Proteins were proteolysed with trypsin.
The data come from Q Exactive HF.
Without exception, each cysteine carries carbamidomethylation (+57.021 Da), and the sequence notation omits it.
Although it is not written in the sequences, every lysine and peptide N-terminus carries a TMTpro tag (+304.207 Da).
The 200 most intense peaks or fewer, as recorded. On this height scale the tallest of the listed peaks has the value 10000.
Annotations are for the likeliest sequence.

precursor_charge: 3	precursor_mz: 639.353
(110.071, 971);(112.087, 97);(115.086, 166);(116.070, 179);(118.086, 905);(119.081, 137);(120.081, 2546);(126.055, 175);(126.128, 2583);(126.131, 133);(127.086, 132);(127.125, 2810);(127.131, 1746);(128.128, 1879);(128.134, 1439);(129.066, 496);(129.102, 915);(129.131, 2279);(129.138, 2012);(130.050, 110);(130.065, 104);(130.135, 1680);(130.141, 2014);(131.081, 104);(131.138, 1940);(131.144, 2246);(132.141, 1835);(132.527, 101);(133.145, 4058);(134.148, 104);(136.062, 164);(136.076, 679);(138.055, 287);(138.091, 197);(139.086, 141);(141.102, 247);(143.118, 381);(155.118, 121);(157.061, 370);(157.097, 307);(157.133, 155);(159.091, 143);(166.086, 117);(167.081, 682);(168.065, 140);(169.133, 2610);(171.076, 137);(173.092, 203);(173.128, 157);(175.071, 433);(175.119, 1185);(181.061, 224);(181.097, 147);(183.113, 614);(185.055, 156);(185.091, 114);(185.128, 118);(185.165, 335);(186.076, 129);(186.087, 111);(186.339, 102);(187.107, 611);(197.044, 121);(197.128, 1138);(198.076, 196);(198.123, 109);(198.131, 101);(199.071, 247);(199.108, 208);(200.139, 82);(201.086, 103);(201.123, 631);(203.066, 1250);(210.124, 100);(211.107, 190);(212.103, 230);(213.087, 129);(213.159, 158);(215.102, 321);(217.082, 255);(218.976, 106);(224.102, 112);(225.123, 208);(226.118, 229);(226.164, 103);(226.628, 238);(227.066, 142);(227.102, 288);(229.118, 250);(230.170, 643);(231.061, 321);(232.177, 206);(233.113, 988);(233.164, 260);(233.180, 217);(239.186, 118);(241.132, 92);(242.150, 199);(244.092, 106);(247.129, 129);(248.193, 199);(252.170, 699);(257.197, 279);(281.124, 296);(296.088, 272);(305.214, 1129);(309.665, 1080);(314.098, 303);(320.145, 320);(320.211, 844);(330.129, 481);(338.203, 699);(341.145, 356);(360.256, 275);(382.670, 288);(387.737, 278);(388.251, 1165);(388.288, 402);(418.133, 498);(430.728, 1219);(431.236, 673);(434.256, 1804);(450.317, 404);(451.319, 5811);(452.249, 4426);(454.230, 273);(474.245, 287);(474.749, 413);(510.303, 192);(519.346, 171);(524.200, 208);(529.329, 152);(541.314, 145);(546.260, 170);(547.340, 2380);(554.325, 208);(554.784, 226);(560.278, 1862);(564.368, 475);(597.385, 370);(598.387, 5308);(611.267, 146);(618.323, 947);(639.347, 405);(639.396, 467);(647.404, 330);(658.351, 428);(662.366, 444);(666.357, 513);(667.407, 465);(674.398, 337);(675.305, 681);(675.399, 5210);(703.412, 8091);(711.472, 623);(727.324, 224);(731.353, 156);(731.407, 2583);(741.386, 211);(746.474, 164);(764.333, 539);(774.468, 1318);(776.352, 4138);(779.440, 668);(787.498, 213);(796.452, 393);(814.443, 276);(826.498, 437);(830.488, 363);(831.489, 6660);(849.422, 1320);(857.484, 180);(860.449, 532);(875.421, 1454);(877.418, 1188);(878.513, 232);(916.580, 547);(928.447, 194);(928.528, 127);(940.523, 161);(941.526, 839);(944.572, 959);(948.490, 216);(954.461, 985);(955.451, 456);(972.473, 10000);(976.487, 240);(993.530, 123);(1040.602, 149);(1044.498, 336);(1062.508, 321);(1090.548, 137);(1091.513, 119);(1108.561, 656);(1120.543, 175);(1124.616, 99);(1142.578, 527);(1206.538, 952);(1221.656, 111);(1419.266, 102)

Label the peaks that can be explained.
175.119: y1 +R, 431.236: y4 +AGQ, 560.278: y5 +E, 675.305: y6 +D, 776.352: y7 +T, 875.421: y8 +V, 972.473: y9 +P, 1142.578: y11 +GI, 434.256: b1 +E, 547.340: b2 +L, 675.399: b3 +Q, 774.468: b4 +V, 831.489: b5 +G, 944.572: b6 +I, 954.461: y9-H2O, 955.451: y9-NH3, 529.329: b2-H2O, 519.346: a2, 647.404: a3, 746.474: a4, 916.580: a6, 639.347: precursor^3, 112.087: Imm-R-NH3, 305.214: intact tag, 126.128: reporter ion, 126.131: reporter ion, 127.125: reporter ion, 127.131: reporter ion, 128.128: reporter ion, 128.134: reporter ion, 129.131: reporter ion, 129.138: reporter ion, 130.135: reporter ion, 130.141: reporter ion, 131.138: reporter ion, 131.144: reporter ion, 132.141: reporter ion, 133.145: reporter ion, 134.148: reporter ion

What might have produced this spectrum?
ELQVGIPVTDEAGQR (0.99)